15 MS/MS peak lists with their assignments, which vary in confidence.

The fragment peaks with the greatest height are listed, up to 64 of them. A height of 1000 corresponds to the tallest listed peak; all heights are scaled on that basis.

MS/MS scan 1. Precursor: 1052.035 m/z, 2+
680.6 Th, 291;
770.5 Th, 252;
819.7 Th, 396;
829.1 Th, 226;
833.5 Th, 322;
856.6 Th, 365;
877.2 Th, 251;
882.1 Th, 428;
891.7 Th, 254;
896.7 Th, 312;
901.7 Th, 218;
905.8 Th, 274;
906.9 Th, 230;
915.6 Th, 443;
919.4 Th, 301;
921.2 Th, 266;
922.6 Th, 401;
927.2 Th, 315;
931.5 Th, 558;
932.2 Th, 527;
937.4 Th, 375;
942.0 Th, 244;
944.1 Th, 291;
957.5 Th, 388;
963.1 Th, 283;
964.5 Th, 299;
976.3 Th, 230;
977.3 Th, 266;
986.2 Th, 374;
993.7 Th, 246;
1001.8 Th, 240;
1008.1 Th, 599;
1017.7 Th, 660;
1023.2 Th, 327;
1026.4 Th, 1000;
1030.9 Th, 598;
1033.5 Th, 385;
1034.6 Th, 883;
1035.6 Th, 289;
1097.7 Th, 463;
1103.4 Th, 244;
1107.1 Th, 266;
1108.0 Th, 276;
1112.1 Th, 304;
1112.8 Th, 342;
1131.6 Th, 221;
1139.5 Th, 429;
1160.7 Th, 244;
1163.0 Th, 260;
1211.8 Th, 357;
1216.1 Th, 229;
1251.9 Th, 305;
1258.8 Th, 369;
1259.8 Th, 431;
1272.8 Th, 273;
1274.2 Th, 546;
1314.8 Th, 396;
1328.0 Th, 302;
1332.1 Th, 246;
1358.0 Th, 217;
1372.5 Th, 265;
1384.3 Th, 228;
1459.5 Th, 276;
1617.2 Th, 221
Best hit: unidentified

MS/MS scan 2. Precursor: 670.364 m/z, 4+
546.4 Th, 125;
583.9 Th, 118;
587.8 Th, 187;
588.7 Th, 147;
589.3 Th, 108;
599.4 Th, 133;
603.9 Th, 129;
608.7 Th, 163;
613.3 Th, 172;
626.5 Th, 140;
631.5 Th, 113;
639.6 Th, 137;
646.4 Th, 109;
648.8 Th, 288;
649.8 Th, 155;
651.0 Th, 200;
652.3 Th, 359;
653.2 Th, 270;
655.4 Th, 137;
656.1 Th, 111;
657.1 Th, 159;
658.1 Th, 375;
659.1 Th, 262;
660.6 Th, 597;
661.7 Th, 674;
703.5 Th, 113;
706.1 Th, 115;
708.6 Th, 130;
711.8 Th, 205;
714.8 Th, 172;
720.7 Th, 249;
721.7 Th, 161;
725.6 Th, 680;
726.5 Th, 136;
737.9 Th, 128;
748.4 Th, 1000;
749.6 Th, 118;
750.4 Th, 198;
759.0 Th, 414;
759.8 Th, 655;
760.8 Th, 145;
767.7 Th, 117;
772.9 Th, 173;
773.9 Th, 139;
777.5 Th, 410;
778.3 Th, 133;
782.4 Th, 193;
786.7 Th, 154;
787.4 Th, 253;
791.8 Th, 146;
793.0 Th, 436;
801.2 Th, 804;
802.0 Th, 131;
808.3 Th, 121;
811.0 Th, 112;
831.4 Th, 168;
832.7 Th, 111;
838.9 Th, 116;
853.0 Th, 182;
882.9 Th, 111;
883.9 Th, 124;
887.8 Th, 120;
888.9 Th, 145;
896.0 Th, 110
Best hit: none found

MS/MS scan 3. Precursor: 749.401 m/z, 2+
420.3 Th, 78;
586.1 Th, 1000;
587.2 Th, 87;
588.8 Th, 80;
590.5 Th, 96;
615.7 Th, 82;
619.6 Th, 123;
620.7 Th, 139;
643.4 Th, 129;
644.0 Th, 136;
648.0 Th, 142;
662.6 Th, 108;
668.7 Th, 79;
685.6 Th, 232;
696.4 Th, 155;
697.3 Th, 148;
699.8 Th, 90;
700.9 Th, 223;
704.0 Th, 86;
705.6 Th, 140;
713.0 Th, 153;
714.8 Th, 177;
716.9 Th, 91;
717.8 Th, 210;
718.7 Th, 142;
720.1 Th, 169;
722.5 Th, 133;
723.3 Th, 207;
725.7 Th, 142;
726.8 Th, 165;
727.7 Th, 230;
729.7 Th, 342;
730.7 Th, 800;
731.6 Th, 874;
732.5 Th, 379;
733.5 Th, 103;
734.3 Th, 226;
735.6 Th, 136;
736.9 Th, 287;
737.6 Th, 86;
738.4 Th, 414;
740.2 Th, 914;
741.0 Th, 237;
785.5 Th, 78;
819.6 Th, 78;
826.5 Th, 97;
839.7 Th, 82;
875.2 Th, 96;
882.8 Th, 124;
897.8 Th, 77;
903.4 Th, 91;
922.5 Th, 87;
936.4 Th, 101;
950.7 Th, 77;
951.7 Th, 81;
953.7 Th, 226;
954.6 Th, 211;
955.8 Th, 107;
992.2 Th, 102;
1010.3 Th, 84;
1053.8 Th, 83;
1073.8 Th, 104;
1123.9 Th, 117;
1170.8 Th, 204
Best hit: VLDPDNINENVKK (50%) / none of these (50%)
Matched peaks: y10^2+ 586.1, y11^2+ 643.4, y12^2+ 699.8, y6 731.6, y6 iso1 732.5, precursor-H2O^2+ 740.2, b9 1010.3, y10 1170.8

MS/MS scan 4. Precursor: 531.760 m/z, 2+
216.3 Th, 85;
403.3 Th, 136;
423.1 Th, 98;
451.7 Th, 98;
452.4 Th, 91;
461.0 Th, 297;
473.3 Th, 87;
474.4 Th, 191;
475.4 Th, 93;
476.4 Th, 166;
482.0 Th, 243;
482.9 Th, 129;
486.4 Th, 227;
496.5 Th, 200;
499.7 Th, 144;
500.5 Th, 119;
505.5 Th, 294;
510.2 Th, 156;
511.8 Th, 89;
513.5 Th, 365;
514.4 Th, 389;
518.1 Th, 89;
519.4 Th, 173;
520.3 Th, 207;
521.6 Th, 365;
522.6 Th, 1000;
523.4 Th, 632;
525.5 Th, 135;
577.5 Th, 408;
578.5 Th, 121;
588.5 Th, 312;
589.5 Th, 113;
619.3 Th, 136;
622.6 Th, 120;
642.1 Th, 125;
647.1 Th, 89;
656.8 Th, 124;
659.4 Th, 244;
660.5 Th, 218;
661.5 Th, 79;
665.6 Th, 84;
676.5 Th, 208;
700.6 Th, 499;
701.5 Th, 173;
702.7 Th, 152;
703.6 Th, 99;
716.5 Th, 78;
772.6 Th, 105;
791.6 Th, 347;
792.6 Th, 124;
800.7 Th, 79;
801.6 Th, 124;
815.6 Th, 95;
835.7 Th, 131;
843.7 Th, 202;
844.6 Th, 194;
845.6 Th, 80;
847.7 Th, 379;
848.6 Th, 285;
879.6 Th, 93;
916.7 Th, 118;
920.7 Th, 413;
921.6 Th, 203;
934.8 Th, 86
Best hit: SQM[Oxidation]PELVDK (35%) / none of these (65%)
Matched peaks: b2 216.3, y4 474.4, precursor-H2O^2+ 522.6, y6 700.6, y6 iso1 701.5, b7 801.6, y7 847.7, b8 916.7

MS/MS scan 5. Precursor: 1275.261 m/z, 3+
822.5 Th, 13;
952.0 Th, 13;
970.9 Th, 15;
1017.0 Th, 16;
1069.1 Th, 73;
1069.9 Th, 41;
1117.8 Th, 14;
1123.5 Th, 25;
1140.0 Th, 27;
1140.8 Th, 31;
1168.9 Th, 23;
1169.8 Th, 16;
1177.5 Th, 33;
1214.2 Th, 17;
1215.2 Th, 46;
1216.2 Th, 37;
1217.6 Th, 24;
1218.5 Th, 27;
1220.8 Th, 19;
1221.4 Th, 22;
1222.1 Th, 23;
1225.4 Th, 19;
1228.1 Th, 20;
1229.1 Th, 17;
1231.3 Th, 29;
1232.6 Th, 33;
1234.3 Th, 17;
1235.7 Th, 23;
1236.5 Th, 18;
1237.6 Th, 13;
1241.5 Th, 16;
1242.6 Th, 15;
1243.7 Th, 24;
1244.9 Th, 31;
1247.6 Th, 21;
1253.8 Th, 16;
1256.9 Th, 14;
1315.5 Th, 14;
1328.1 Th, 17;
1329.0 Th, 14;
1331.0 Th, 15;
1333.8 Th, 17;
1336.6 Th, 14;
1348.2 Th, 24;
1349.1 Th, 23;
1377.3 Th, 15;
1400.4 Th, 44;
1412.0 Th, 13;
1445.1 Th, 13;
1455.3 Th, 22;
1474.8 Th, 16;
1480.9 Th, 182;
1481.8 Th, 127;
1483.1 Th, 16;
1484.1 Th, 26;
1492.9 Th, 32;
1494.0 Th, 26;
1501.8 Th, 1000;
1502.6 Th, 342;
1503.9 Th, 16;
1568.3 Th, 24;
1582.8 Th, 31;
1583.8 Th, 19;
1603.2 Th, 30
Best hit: unidentified

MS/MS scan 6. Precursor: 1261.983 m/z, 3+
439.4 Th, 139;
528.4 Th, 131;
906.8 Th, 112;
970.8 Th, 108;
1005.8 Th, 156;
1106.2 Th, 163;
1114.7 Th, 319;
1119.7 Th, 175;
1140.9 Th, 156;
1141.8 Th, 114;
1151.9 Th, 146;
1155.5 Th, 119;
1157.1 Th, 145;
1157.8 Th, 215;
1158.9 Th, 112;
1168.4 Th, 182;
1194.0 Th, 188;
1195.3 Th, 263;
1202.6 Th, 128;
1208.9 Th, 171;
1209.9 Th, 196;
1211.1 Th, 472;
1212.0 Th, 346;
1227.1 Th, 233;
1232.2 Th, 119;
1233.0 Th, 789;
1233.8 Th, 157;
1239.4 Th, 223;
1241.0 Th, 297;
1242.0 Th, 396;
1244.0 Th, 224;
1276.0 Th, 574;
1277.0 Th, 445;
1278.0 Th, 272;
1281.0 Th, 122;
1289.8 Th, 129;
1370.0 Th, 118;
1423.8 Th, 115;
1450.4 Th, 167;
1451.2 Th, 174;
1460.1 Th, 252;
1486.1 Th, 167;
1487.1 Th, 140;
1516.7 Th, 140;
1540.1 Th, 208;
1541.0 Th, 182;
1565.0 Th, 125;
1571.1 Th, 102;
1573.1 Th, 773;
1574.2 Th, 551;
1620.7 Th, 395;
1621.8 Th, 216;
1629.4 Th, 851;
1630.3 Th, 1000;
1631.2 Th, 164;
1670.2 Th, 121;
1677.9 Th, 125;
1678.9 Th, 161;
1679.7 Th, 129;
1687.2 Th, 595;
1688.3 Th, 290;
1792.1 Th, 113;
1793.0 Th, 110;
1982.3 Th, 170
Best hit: not identified

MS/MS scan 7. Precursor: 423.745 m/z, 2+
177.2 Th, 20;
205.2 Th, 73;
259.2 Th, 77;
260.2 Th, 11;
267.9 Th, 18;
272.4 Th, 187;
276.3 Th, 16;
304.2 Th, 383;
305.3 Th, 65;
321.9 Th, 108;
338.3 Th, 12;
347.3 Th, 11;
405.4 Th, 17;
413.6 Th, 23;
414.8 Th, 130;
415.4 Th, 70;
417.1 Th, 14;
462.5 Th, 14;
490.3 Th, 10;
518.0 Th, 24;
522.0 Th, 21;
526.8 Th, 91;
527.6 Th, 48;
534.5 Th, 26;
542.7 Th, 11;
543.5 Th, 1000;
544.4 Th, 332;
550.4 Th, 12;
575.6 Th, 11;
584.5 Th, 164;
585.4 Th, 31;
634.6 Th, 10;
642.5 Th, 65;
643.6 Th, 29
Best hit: GFVPVATR (60%) / none of these (40%)
Matched peaks: b2 205.2, y2-NH3 259.2, y5^2+ 272.4, b3 304.2, y6^2+ 321.9, y3 347.3, precursor-H2O^2+ 414.8, y5 543.5, y5 iso1 544.4, y6 642.5, y6 iso1 643.6

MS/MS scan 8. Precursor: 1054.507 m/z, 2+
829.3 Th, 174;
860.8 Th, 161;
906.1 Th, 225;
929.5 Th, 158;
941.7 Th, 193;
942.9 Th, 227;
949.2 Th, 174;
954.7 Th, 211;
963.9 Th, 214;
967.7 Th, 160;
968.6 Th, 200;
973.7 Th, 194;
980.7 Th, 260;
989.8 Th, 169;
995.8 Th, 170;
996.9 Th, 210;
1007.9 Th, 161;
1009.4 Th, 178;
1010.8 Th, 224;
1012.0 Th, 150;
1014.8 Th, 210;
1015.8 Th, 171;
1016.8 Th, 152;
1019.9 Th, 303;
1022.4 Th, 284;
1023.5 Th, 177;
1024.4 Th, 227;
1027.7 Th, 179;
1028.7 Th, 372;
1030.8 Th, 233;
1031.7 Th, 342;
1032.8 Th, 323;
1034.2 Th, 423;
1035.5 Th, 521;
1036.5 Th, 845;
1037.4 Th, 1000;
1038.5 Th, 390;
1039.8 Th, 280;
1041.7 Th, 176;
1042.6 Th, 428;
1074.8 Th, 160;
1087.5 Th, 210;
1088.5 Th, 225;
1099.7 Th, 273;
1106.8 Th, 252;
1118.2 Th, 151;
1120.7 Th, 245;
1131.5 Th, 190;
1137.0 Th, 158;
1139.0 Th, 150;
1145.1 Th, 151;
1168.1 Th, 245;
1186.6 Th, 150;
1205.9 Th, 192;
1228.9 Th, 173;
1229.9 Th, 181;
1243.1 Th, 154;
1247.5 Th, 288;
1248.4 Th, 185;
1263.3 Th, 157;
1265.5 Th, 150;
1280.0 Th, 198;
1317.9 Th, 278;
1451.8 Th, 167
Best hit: no peptide assigned

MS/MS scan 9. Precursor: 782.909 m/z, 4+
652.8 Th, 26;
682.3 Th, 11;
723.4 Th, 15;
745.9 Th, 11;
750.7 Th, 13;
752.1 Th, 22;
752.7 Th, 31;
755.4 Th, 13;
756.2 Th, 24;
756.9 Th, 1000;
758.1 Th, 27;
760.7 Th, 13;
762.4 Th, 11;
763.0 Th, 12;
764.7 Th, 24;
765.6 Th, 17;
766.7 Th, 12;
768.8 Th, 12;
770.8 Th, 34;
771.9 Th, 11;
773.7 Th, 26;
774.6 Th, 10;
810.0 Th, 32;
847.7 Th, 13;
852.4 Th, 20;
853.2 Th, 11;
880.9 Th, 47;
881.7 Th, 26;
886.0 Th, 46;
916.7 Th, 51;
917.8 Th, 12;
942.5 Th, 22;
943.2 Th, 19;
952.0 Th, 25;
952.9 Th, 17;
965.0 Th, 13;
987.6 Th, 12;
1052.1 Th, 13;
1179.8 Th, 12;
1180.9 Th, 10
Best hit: unassigned

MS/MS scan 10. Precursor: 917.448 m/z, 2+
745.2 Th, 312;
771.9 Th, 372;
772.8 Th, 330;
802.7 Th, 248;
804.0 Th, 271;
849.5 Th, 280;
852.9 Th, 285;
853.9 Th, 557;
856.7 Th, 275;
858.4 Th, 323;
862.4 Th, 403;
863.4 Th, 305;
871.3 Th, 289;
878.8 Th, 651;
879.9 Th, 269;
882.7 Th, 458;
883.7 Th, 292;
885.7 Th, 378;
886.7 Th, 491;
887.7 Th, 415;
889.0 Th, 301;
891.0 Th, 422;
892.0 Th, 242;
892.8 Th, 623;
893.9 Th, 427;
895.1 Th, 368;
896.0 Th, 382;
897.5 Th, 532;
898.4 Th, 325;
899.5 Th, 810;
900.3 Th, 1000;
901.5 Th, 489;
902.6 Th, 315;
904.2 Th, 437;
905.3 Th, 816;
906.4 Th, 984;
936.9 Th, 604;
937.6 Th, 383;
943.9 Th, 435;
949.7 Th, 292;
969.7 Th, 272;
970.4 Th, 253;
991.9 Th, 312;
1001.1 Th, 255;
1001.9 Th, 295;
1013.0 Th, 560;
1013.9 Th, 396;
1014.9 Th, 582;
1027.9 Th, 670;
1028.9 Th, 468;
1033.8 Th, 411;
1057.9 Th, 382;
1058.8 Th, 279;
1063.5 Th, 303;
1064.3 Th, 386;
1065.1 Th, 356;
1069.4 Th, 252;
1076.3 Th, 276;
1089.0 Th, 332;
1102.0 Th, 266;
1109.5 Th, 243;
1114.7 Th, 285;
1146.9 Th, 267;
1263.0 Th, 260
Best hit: not identified

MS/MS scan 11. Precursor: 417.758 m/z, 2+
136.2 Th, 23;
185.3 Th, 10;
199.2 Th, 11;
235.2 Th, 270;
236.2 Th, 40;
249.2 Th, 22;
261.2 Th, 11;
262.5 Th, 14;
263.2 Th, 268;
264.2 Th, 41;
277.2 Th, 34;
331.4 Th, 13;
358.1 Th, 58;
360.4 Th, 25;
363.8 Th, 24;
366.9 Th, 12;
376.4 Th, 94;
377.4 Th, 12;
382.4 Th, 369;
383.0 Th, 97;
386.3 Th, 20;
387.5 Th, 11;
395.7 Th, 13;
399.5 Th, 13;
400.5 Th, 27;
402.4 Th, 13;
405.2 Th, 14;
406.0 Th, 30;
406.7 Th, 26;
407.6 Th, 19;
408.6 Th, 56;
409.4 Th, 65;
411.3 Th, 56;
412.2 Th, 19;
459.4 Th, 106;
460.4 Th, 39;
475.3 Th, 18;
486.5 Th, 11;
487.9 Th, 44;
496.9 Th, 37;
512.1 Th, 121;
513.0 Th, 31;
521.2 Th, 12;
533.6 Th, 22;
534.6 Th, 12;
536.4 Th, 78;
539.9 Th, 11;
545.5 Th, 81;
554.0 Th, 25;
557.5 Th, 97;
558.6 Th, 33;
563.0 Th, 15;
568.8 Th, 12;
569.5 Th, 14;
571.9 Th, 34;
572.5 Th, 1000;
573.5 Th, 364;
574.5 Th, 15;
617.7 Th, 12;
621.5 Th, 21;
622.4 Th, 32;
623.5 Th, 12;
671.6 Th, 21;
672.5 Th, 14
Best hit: YVIVAAAK (55%) / none of these (45%)
Matched peaks: a2 235.2, b2 263.2, y4 360.4, b3 376.4, b3 iso1 377.4, y5 459.4, y5 iso1 460.4, y6 572.5, y6 iso1 573.5, y7 671.6

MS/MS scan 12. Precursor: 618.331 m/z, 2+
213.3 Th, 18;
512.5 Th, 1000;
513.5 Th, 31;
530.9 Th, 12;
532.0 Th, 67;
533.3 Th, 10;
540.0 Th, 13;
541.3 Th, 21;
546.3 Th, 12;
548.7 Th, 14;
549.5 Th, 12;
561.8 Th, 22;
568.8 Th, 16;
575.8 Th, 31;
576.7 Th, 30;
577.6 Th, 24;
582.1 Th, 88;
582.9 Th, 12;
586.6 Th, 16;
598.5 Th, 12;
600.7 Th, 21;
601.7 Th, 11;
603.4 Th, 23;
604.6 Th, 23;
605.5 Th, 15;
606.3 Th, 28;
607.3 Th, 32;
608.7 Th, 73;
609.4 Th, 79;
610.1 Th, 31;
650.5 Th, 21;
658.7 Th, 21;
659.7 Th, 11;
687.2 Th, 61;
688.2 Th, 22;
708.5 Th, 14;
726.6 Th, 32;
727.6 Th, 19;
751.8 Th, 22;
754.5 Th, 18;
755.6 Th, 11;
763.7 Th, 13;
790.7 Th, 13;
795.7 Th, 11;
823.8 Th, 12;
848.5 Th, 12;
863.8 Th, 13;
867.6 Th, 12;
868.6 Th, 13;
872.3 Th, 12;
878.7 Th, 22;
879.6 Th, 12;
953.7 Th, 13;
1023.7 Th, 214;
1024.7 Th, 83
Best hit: unknown

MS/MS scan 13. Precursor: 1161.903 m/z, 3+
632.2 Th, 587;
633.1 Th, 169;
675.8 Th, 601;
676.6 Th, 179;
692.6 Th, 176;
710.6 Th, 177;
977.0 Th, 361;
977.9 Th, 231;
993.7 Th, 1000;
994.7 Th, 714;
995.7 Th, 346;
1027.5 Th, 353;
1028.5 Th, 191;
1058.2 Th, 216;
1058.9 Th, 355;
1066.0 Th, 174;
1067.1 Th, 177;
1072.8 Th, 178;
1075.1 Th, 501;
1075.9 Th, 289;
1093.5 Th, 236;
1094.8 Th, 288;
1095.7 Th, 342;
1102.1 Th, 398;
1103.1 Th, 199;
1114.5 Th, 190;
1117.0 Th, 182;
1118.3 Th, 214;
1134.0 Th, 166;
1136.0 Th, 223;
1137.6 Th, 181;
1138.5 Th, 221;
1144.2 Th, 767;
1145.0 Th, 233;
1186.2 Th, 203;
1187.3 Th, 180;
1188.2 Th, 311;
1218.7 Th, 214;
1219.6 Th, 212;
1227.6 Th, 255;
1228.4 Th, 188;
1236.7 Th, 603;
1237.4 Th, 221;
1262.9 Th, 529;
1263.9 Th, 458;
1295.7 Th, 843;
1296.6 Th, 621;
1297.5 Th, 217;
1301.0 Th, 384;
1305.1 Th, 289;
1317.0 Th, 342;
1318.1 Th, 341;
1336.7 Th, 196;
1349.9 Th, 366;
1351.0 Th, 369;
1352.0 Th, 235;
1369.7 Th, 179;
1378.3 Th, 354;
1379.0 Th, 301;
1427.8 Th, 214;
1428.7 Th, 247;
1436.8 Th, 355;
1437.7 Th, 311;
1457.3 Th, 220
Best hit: not identified

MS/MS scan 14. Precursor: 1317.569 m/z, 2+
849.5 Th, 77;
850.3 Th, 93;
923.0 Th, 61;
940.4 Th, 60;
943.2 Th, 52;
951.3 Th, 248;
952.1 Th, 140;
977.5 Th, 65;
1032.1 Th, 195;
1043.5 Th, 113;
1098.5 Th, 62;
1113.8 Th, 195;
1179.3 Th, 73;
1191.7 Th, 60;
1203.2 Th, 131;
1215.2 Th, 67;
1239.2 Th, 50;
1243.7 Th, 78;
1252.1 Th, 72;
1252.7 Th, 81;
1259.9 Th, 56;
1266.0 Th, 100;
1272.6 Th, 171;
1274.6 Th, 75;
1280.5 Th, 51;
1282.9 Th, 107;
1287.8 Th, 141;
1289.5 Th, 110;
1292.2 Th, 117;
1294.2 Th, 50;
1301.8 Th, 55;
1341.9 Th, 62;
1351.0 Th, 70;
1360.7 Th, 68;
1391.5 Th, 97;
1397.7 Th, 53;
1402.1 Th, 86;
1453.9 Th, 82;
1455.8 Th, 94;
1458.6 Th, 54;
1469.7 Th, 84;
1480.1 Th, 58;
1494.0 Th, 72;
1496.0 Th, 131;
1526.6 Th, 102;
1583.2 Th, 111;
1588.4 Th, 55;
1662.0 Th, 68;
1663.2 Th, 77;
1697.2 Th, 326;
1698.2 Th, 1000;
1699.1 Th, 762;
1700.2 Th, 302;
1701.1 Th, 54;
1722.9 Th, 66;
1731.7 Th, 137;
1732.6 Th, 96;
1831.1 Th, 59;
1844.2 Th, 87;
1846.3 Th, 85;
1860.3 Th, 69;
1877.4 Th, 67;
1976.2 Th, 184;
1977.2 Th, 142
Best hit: unknown

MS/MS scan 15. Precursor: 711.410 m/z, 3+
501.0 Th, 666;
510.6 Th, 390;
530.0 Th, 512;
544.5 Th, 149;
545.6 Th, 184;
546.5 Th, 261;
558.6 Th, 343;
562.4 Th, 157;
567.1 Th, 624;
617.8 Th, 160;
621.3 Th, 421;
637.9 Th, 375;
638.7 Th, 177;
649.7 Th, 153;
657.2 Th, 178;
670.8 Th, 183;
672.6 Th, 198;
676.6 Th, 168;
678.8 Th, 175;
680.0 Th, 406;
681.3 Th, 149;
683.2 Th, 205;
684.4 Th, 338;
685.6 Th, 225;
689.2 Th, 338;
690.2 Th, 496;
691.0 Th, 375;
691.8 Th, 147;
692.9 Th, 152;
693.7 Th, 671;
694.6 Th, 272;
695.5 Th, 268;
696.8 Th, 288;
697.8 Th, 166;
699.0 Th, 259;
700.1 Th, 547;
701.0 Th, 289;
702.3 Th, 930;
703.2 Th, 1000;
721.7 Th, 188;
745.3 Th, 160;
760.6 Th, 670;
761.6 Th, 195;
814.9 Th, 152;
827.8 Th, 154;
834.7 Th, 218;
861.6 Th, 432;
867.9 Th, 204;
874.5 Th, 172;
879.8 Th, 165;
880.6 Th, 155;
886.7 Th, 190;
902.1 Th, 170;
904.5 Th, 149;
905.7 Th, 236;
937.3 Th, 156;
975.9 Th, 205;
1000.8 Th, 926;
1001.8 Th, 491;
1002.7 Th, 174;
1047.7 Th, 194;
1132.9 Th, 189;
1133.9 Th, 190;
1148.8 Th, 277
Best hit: no reliable match

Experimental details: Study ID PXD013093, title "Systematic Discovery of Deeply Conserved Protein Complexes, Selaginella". The biological source of the sample is Selaginella moellendorffii. Digestion protease: trypsin. The instrument was Orbitrap Fusion Lumos. Fragment m/z values are accurate only to about 0.5.